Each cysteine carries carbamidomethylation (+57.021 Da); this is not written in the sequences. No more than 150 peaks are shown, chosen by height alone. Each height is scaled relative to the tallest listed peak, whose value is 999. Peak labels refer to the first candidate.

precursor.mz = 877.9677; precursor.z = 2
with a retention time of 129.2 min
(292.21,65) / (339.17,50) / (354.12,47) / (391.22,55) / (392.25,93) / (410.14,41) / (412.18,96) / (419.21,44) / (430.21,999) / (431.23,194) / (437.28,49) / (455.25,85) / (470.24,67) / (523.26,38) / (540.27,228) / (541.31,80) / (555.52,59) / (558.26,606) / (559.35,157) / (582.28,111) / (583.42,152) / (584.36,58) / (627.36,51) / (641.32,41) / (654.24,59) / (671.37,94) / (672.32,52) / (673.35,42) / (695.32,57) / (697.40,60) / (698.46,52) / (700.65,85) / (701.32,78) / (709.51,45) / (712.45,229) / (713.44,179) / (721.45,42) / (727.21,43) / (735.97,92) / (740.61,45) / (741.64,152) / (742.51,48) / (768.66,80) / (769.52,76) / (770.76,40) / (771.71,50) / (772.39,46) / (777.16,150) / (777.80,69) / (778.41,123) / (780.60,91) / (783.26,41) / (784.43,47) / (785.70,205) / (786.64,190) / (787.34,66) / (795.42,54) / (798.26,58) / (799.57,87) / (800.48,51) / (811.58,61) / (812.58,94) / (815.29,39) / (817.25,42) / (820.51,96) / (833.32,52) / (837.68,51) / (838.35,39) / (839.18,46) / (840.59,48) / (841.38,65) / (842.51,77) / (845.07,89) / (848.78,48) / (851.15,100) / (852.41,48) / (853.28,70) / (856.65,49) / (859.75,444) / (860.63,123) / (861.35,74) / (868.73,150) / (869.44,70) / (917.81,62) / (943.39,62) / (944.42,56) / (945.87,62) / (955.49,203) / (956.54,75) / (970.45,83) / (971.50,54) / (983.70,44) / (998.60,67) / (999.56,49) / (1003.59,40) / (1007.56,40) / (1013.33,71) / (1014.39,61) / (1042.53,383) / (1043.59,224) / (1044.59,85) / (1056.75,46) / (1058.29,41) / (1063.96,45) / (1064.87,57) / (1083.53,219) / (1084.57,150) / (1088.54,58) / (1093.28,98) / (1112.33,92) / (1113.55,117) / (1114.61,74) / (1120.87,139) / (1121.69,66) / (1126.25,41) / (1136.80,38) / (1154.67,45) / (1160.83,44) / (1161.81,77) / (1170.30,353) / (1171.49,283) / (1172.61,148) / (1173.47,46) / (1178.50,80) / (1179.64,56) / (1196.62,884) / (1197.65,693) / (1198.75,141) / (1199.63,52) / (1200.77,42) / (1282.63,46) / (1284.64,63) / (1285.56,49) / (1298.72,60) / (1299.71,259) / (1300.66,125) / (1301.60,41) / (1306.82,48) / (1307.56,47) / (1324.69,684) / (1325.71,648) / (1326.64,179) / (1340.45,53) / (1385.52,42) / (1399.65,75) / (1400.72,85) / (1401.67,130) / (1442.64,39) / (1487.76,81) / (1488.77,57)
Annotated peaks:
- 430.21: y5
- 558.26: y6 +Q
- 671.37: y7 +I
- 784.43: y8 +L
- 841.38: y9 +G
- 955.49: y11 +GG
- 1284.64: y14 +VET
- 470.24: b4
- 970.45: b10
- 1083.53: b11 +L
- 1196.62: b12 +I
- 1324.69: b13 +Q
- 412.18: y5-H2O
- 540.27: y6-H2O
- 339.17: b3-H2O
- 838.35: b8-H2O
- 868.73: precursor-H2O++
- 431.23: y5 isotope
- 559.35: y6 isotope
- 672.32: y7 isotope
- 956.54: y11 isotope
- 971.50: b10 isotope
- 1084.57: b11 isotope
- 1197.65: b12 isotope
- 1285.56: y14 isotope
- 1325.71: b13 isotope
Leading candidate: EVQLVETGGGLIQPGGSL at M+1 [fairly confident, 85%] or anything else [doubtful, 15%]
Molecular formula: C76H128N20O27
Calculated mass: 1752.9258 Da
Matched intensity: 39%
Precursor neutral mass: 1753.921 Da (M+1 peak)
Order not fixed by the main ion series: E1-L4, V5-T7, P14-L18

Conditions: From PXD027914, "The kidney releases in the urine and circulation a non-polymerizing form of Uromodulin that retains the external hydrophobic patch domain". The sample material stems from Homo sapiens. Conditions of this sample: method: Orbitrap Fusion Lumos, chymotrypsin digest, CID. Enzyme: chymotrypsin. Ion dissociation was performed by CID. Expect fragment mass errors of up to 0.5 m/z.